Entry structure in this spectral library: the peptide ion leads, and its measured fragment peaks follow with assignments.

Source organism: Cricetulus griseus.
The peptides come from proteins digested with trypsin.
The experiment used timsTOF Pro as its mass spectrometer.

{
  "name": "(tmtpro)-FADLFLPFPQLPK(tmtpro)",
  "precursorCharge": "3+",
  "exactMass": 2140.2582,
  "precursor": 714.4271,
  "mass_to_charge": [110.074, 115.089, 120.082, 136.076, 173.094, 198.125, 217.136, 226.120, 230.171, 251.250, 255.250, 257.255, 261.270, 265.284, 267.292, 285.203, 305.215, 313.191, 317.182, 337.178, 349.190, 365.261, 369.230, 451.310, 452.284, 523.319, 548.372, 604.380, 637.339, 638.345, 661.457, 737.449, 751.431, 871.509, 886.561, 898.496, 941.547, 983.579, 1011.580, 1409.862],
  "y": [7, 17, 57, 10, 3, 9, 4, 10, 4, 59, 79, 100, 86, 82, 87, 5, 4, 6, 9, 4, 4, 6, 6, 6, 9, 5, 56, 4, 4, 27, 7, 4, 29, 4, 10, 36, 4, 4, 8, 3],
  "ion": ["", "", "immonium F", "", "", "", "", "", "", "", "", "", "", "", "", "", "intact tag", "", "", "", "", "", "", "", "b1", "b2", "y2", "", "", "b3", "y3", "", "b4", "", "y5", "b5", "", "", "b6", ""]
}
Estimated confidence: 0.99